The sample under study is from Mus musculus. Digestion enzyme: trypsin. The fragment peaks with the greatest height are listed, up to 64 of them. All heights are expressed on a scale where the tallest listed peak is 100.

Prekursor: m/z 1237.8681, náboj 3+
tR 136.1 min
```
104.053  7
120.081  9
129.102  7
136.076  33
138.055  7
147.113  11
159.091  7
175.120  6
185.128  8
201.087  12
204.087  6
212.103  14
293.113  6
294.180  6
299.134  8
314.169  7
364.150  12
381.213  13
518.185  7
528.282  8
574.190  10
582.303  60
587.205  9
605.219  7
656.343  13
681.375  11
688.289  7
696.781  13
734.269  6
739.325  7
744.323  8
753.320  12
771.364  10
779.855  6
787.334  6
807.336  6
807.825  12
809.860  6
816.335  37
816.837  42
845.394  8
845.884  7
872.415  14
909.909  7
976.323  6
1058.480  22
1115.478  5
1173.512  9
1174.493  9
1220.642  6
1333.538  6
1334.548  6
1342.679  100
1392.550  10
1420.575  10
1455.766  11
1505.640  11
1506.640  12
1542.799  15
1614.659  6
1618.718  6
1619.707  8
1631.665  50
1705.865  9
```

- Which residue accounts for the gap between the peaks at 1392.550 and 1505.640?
  The difference is 113.090, which corresponds to leucine or isoleucine (L/I), residue mass 113.084.

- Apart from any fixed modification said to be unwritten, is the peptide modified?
  Yep: carbamidomethylation on C21.

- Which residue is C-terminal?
  Lysine (K).

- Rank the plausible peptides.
  MSLDDWQTHYDILAEYVPNSC(cam)DGETDQFSFK
Estimated probability: 99%

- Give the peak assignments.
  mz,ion
104.05,imm M
120.08,imm F
129.10,y(1)-H2O
136.08,imm Y
147.11,y(1)
159.09,imm W
185.13,internal LA
201.09,internal AE
212.10,internal PN
293.11,internal EY
294.18,y(2)
299.13,internal PNS
314.17,internal LAE
364.15,internal AEY
381.21,y(3)
528.28,y(4)
574.19,internal PNSC(cam)D
656.34,y(5)
696.78,b(11) 2+
744.32,b(12)-H2O 2+
753.32,b(12) 2+
771.36,y(6)
807.34,y(14)-H2O 2+
807.83,y(14)-NH3 2+
809.86,b(13) 2+
816.34,y(14) 2+
816.84,y(14) 2+ M+1
845.39,b(14) 2+
872.42,y(7)
909.91,b(15) 2+
1058.48,y(9)
1173.51,y(10)
1333.54,y(11)
1334.55,y(11) M+1
1392.55,b(11)
1420.58,y(12)
1505.64,b(12)
1506.64,b(12) M+1
1614.66,y(14)-NH3
1618.72,b(13)
1631.67,y(14)

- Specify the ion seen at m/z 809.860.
  What appears at m/z 809.860 is b(13) 2+, namely the first 13 residues (MSLDDWQTHYDIL), charge 2+.

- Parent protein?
  Protein phosphatase 1 regulatory subunit 3A (Ppp1r3a, Q99MR9), residues 162 to 192.

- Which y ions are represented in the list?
  y1, y2, y3, y4, y5, y6, y7, y9, y10, y11, y12 and y14.

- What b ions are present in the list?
  b11, b12, b13, b14 and b15.